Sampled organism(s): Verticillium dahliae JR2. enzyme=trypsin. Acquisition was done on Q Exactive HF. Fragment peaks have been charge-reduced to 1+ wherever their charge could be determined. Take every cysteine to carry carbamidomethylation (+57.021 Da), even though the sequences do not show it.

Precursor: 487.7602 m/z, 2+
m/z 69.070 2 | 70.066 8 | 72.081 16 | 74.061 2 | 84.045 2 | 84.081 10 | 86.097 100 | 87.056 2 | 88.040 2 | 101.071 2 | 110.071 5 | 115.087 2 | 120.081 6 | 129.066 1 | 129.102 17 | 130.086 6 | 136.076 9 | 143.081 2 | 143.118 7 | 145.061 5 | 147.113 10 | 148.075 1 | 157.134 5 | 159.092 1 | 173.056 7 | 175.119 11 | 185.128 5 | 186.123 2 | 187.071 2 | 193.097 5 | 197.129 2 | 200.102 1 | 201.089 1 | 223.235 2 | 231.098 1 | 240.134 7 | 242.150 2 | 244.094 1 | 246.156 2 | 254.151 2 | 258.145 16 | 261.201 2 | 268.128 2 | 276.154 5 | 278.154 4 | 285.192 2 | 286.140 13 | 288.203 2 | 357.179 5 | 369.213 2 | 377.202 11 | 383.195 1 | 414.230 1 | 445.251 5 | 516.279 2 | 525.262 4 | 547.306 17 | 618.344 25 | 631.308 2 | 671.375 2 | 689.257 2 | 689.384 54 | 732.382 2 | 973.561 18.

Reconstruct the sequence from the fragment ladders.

Precursor: m/z 487.7602; charge: 2+; neutral mass: 973.506 Da.

We read the y series from the C-terminus, starting from water plus a proton (19.018):
y1 147.113: +128.095 = K
y2 276.154: +129.041 = E
y3 377.202: +101.048 = T
y5 547.306: +170.104 = a gap that fits A + V, or G + L/I (order open)
y6 618.344: +71.038 = A
y7 689.384: +71.040 = A
Subtract the last y ion from the whole peptide (MH+): 285.13 = a gap that fits E + R, or V + W (order open)

Starting from a proton (1.007), the b series reads from the N-terminus:
b2 173.056: +172.049 = a gap that fits D + G (order open)
b3 286.140: +113.084 = L/I
b4 357.179: +71.039 = A

That gives [172.049 Da]LAA[170.104 Da]TEK; these steps do not settle the rest. Any L could be I.

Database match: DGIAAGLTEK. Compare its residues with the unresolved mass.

172.049: DG, 172.048 by calculation
170.104: GL, 170.106 by calculation
Whole peptide: calculated 973.508 Da, measured 973.506.

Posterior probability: 99%
Annotated peaks:
mz,ion
147.113,y1
276.154,y2
377.202,y3
547.306,y5
618.344,y6
689.384,y7
173.056,b2
286.140,b3
357.179,b4
129.102,y1-H2O
130.086,y1-NH3
671.375,y7-H2O
268.128,b3-H2O
88.040,a1
145.061,a2
258.145,a3
101.071,int AG-CO
115.087,int AA-CO
129.066,int AG
143.081,int AA
157.134,int IA-CO
185.128,int IA
200.102,int AAG
231.098,int TE
242.150,int GIA
74.061,T immonium
84.045,E-H2O immonium
84.081,K-NH3 immonium
86.097,L/I immonium